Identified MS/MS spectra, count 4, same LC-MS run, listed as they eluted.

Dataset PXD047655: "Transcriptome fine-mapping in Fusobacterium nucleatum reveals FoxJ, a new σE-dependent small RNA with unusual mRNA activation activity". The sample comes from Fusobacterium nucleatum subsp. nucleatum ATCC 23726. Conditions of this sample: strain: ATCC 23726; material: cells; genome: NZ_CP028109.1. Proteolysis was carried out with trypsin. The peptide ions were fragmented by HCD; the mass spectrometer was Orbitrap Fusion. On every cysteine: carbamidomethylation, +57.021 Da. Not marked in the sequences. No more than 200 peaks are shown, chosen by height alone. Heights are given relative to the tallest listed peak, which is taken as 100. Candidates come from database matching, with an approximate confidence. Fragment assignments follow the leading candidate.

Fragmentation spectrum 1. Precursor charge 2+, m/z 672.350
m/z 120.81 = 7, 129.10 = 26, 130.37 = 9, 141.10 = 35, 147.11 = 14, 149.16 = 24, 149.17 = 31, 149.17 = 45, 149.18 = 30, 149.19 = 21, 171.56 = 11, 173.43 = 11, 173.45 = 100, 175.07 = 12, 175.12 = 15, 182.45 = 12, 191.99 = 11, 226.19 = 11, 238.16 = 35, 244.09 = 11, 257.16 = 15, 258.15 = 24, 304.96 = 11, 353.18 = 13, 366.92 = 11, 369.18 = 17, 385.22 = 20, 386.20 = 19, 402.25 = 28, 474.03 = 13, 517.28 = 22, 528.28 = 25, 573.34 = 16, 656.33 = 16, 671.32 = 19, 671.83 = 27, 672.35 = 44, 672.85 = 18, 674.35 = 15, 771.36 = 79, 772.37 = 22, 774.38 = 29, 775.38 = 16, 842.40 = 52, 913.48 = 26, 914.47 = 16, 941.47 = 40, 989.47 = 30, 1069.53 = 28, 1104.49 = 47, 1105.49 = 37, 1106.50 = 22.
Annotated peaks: 147.11 -> y1 +K; 573.34 -> y5; 528.28 -> b4; 656.33 -> b5 +Q; 771.36 -> b6 +N[+0.9840]; 842.40 -> b7 +A; 941.47 -> b8 +V; 1069.53 -> b9 +Q; 129.10 -> y1-H2O; 257.16 -> y2-H2O; 258.15 -> y2-NH3; 385.22 -> y3-H2O; 386.20 -> y3-NH3; 913.48 -> a8; 672.35 -> parent 2+; 672.85 -> parent 2+ 13C; 772.37 -> b6 13C; 914.47 -> a8 13C
Ranked matches:
1. IREEQN[+0.9840]AVQQK [confident, 99%]
PTMs: deamidation on N6
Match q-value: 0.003

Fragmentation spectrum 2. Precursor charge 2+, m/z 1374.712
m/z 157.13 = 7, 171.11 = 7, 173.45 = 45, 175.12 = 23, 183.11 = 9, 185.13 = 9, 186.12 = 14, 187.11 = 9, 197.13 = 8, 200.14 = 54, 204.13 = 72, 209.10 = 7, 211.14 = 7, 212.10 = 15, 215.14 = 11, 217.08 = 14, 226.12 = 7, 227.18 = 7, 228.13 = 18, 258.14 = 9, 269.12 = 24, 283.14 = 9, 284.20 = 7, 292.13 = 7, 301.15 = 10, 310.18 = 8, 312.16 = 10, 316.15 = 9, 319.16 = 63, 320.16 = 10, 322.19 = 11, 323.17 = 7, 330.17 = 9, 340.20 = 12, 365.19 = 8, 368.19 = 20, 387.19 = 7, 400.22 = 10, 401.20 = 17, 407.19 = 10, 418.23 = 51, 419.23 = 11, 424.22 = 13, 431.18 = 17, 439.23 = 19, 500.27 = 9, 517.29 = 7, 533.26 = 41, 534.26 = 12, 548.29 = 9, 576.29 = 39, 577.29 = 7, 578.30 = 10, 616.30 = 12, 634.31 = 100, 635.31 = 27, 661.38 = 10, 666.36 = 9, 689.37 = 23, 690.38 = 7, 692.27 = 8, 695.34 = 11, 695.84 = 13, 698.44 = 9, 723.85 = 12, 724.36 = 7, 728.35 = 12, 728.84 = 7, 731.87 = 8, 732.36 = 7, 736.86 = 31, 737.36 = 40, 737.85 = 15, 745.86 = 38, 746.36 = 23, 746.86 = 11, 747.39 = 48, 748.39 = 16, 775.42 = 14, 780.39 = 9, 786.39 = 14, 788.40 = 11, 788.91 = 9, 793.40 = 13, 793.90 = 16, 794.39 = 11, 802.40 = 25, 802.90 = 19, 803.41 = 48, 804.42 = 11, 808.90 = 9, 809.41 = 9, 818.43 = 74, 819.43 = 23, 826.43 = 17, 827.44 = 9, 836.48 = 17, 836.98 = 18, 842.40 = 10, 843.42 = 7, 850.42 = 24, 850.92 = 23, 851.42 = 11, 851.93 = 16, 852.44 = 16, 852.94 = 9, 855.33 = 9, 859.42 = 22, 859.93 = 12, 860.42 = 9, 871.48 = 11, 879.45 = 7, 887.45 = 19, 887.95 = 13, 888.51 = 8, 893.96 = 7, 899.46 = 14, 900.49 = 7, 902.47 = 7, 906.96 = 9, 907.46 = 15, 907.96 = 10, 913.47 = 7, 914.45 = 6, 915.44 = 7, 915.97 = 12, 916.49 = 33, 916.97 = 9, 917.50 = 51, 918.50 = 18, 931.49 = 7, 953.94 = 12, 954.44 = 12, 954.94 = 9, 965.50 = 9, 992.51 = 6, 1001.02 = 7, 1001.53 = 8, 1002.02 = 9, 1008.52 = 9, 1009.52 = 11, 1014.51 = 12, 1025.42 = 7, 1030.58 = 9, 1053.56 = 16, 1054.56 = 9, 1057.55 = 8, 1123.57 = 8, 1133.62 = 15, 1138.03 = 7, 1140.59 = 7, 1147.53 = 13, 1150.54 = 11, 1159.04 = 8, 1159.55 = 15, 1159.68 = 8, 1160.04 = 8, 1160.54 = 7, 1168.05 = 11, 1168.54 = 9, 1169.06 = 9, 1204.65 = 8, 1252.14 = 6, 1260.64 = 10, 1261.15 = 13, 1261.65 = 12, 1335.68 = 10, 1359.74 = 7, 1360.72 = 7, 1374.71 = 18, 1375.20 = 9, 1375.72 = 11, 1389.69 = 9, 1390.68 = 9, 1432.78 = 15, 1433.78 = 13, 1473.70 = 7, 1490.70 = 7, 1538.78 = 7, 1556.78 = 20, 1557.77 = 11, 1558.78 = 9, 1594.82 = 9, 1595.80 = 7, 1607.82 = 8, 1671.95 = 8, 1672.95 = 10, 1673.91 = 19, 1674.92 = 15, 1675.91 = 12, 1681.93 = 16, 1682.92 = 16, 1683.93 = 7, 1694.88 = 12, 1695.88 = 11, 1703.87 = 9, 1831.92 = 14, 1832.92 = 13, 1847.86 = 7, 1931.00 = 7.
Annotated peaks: 204.13 -> y2 +GK; 319.16 -> y3 +D; 418.23 -> y4 +V; 533.26 -> y5 +D; 634.31 -> y6 +T; 747.39 -> y7 +I; 818.43 -> y8 +A; 917.50 -> y9 +V; 1030.58 -> y10 +I; 1607.82 -> y15; 1831.92 -> y17 +HS; 1260.64 -> y24 2+; 228.13 -> b2 +NI; 439.23 -> b4 +PN; 666.36 -> b7 +GVA; 803.41 -> b8 +H; 916.49 -> b9 +I; 1053.56 -> b10 +H; 1140.59 -> b11 +S; 808.90 -> b15 2+; 859.42 -> b16 2+ +T; 915.97 -> b17 2+ +I; 965.50 -> b18 2+ +V; 1001.02 -> b19 2+ +A; 186.12 -> y2-H2O; 187.11 -> y2-NH3; 301.15 -> y3-H2O; 400.22 -> y4-H2O; 401.20 -> y4-NH3; 616.30 -> y6-H2O; 1252.14 -> y24-NH3 2+; 578.30 -> b6-NH3; 786.39 -> b8-NH3; 1123.57 -> b11-NH3; 850.42 -> b16-H2O 2+; 906.96 -> b17-H2O 2+; 907.46 -> b17-NH3 2+; 992.51 -> b19-NH3 2+; 200.14 -> a2; 775.42 -> a8; 888.51 -> a9; 157.13 -> internal AI-CO; 171.11 -> internal VA; 185.13 -> internal AI; 197.13 -> internal TI-H2O; 209.10 -> internal AH; 211.14 -> internal IP; 212.10 -> internal PN; 215.14 -> internal TI; 217.08 -> internal TD; 269.12 -> internal PNG; 284.20 -> internal IVA; 312.16 -> internal ITD-H2O; 316.15 -> internal TDV; 322.19 -> internal AHI; 330.17 -> internal ITD; 365.19 -> internal GVAH; 368.19 -> internal PNGV; 431.18 -> internal TDVD; 576.29 -> internal PNGVAH; 320.16 -> y3 13C; 419.23 -> y4 13C; 534.26 -> y5 13C; 577.29 -> internal PNGVAH 13C; 635.31 -> y6 13C; 748.39 -> y7 13C; 804.42 -> b8 13C; 809.41 -> b15 2+ 13C; 819.43 -> y8 13C; 850.92 -> b16-H2O 2+ 13C; 851.42 -> b16-H2O 2+ 13C2; 859.93 -> b16 2+ 13C; 860.42 -> b16 2+ 13C2; 907.96 -> b17-NH3 2+ 13C; 918.50 -> y9 13C; 1001.53 -> b19 2+ 13C; 1002.02 -> b19 2+ 13C2; 1054.56 -> b10 13C; 1261.15 -> y24 2+ 13C; 1261.65 -> y24 2+ 13C2; 1832.92 -> y17 13C
Ranked matches:
1. NIPNGVAHIHSTFNNTIVAITDVDGK via the M+1 peak [confident, 99%]
PTMs: none
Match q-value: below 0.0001

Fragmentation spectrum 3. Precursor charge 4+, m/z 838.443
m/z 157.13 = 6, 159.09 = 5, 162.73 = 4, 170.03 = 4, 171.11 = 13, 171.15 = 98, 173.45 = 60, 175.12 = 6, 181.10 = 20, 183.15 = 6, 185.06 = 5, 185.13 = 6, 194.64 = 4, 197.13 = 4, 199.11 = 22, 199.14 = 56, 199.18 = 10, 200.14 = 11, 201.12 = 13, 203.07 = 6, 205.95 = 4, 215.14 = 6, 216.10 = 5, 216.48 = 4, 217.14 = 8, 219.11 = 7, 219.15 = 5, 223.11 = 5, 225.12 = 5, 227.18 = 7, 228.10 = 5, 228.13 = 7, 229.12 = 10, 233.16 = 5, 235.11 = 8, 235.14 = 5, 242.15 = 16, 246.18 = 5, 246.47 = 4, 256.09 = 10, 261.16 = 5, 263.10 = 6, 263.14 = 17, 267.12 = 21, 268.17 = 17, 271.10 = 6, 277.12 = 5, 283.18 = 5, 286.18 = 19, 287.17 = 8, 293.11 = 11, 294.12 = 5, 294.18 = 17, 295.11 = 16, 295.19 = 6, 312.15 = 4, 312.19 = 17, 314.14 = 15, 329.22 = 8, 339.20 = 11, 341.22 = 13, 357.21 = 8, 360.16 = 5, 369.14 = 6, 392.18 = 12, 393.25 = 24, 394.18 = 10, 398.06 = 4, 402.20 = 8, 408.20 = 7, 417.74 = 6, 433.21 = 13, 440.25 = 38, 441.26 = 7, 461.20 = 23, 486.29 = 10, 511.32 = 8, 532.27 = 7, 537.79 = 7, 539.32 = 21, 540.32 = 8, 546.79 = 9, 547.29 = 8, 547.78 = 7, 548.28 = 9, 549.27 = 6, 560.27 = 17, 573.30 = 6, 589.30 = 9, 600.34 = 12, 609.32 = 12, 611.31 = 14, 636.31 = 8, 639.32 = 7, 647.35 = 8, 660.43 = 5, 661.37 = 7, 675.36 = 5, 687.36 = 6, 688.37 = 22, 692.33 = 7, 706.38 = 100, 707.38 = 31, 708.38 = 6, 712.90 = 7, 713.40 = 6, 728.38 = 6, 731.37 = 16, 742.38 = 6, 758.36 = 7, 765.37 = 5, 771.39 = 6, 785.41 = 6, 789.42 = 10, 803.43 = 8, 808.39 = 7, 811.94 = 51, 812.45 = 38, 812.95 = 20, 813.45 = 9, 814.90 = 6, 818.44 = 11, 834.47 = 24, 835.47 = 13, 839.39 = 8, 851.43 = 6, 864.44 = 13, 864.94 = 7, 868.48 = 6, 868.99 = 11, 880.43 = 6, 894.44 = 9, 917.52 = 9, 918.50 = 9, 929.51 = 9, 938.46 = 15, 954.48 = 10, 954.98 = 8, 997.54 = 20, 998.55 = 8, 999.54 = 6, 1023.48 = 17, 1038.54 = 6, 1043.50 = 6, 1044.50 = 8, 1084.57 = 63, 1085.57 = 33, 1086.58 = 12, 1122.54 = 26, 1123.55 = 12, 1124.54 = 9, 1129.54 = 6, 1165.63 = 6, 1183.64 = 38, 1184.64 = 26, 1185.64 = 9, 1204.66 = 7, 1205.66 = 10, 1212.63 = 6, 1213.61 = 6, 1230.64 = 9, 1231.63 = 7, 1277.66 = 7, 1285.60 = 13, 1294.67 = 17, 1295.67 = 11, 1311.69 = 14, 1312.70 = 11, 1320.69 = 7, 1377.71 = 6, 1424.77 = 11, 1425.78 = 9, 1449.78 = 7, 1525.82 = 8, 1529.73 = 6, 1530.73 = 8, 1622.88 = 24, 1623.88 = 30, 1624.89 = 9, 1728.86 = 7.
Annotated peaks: 246.18 -> y2 +VK; 393.25 -> y3 +F; 197.13 -> y3 2+; 609.32 -> y5 +TD; 706.38 -> y6 +P; 834.47 -> y7 +K; 417.74 -> y7 2+; 997.54 -> y8 +Y; 1084.57 -> y9 +S; 1183.64 -> y10 +V; 1311.69 -> y11 +Q; 1424.77 -> y12 +L; 712.90 -> y12 2+; 1525.82 -> y13 +T; 1622.88 -> y14 +P; 811.94 -> y14 2+; 868.48 -> y15 2+ +L; 199.14 -> b2 +VV; 286.18 -> b3 +S; 357.21 -> b4 +A; 600.34 -> b6 +KD; 687.36 -> b7 +S; 929.51 -> b9 +NK; 546.79 -> b10 2+ +Y; 611.31 -> b11 2+ +E; 1320.69 -> b12 +V; 742.38 -> b13 2+ +Y; 864.44 -> b15 2+ +ML; 688.37 -> y6-H2O; 1165.63 -> y10-H2O; 1294.67 -> y11-NH3; 647.35 -> y11-H2O 2+; 803.43 -> y14-NH3 2+; 268.17 -> b3-H2O; 339.20 -> b4-H2O; 537.79 -> b10-H2O 2+; 954.48 -> b17-H2O 2+; 171.15 -> a2; 329.22 -> a4; 171.11 -> internal PT-CO; 181.10 -> internal PT-H2O; 185.06 -> internal DS-H2O; 199.11 -> internal PT; 200.14 -> internal AK; 201.12 -> internal EV-CO; 203.07 -> internal DS; 215.14 -> internal TL; 228.13 -> internal QV; 229.12 -> internal EV; 235.11 -> internal DF-CO; 235.14 -> internal VY-CO; 242.15 -> internal LQ; 263.10 -> internal DF; 263.14 -> internal VY; 267.12 -> internal YM-CO; 287.17 -> internal SAK; 293.11 -> internal YE; 294.18 -> internal LPT-H2O; 295.11 -> internal YM; 312.19 -> internal LPT; 314.14 -> internal PTD; 341.22 -> internal LQV; 392.18 -> internal YEV; 394.18 -> internal VYM; 402.20 -> internal SAKD; 408.20 -> internal YML; 440.25 -> internal PTLQ; 461.20 -> internal PTDF; 539.32 -> internal PTLQV; 560.27 -> internal PTDFV; 294.12 -> internal YE 13C; 295.19 -> internal LPT-H2O 13C; 441.26 -> internal PTLQ 13C; 540.32 -> internal PTLQV 13C; 547.29 -> b10 2+ 13C; 707.38 -> y6 13C; 708.38 -> y6 13C2; 713.40 -> y12 2+ 13C; 812.45 -> y14 2+ 13C; 812.95 -> y14 2+ 13C2; 813.45 -> y14 2+ 13C3; 835.47 -> y7 13C; 864.94 -> b15 2+ 13C; 868.99 -> y15 2+ 13C; 954.98 -> b17-H2O 2+ 13C; 998.55 -> y8 13C; 1085.57 -> y9 13C; 1086.58 -> y9 13C2; 1184.64 -> y10 13C; 1185.64 -> y10 13C2; 1295.67 -> y11-NH3 13C; 1312.70 -> y11 13C; 1425.78 -> y12 13C; 1623.88 -> y14 13C; 1624.89 -> y14 13C2
Ranked matches:
1. VVSAKDSNKYEVYMLPTLQVSYKPTDFVK via the M+1 peak [confident, 99%]
PTMs: none
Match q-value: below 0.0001

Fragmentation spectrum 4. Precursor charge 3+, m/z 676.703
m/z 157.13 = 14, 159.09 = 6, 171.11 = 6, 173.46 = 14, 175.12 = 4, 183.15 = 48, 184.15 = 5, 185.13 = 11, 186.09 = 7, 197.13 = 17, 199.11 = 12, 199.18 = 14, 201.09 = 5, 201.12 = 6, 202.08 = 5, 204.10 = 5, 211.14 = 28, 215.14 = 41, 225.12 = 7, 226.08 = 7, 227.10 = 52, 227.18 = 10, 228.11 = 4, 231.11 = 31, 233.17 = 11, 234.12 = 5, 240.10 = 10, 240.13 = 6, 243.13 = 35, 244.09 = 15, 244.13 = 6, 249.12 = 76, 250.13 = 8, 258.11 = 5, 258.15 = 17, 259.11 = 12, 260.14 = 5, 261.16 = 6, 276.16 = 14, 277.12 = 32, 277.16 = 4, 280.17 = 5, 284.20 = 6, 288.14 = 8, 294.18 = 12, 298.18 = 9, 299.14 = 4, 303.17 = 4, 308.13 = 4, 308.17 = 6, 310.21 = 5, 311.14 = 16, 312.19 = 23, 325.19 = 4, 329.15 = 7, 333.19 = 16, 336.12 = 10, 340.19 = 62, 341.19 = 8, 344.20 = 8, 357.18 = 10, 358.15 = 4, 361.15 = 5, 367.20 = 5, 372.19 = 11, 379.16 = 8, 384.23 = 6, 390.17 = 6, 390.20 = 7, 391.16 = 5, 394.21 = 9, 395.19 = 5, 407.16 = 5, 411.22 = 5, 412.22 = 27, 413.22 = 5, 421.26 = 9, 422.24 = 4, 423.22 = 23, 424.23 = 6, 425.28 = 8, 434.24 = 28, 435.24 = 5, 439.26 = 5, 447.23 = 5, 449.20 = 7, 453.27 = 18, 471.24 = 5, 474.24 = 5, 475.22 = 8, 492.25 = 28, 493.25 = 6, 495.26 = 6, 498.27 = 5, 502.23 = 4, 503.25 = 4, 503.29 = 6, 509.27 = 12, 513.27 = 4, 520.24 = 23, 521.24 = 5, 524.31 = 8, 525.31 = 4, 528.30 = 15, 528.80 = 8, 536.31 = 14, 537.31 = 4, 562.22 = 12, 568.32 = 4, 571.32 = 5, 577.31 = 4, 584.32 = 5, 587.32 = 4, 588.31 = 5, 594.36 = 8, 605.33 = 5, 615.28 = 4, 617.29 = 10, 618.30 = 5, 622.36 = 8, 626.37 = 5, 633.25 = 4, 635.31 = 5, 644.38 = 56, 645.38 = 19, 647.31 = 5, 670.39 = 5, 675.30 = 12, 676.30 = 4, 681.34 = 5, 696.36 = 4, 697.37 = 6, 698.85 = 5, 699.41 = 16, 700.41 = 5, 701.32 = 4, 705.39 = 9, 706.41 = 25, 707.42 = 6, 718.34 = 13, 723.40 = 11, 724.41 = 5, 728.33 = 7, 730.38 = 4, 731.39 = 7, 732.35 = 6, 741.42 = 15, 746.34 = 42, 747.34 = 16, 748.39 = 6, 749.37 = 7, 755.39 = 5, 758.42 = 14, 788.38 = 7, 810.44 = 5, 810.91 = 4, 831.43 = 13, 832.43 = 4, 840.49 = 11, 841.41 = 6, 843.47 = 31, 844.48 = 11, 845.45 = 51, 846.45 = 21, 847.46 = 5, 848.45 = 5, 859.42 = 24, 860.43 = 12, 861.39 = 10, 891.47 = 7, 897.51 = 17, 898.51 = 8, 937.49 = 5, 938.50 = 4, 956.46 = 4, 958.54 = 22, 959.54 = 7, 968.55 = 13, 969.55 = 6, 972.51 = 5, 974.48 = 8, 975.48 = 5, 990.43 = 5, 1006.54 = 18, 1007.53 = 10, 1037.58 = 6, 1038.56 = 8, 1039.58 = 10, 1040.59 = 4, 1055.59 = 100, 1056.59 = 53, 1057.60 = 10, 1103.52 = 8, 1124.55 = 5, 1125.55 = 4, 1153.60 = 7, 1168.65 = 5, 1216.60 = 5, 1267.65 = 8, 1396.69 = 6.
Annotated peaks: 333.19 -> y2 +WK; 434.24 -> y3 +T; 644.38 -> y5 +PI; 758.42 -> y6 +N; 845.45 -> y7 +S; 958.54 -> y8 +L; 1055.59 -> y9 +P; 528.30 -> y9 2+; 185.13 -> b2 +LA; 357.18 -> b4 +N[+0.9840]G; 520.24 -> b5 +Y; 617.29 -> b6 +P; 746.34 -> b7 +E; 859.42 -> b8 +I; 972.51 -> b9 +I; 626.37 -> y5-H2O; 1037.58 -> y9-H2O; 1038.56 -> y9-NH3; 502.23 -> b5-H2O; 728.33 -> b7-H2O; 841.41 -> b8-H2O; 157.13 -> a2; 492.25 -> a5; 718.34 -> a7; 831.43 -> a8; 244.09 -> internal AN[+0.9840]G; 280.17 -> internal PLS-H2O; 294.18 -> internal PIT-H2O; 298.18 -> internal PLS; 299.14 -> internal SNP; 312.19 -> internal PIT; 325.19 -> internal NPI; 336.12 -> internal N[+0.9840]GY; 340.19 -> internal PEI; 390.17 -> internal YPE; 407.16 -> internal AN[+0.9840]GY; 412.22 -> internal PLSN; 453.27 -> internal PEII; 498.27 -> internal PITW; 503.25 -> internal YPEI; 509.27 -> internal PLSNP; 622.36 -> internal PLSNPI; 159.09 -> immonium W; 341.19 -> internal PEI 13C; 413.22 -> internal PLSN 13C; 435.24 -> y3 13C; 493.25 -> a5 13C; 521.24 -> b5 13C; 528.80 -> y9 2+ 13C; 618.30 -> b6 13C; 645.38 -> y5 13C; 747.34 -> b7 13C; 832.43 -> a8 13C; 846.45 -> y7 13C; 847.46 -> y7 13C2; 860.43 -> b8 13C; 959.54 -> y8 13C; 1056.59 -> y9 13C; 1057.60 -> y9 13C2
Ranked matches:
1. LAN[+0.9840]GYPEIIPLSNPITWK via the M+1 peak [probable, 90%]
PTMs: deamidation on N3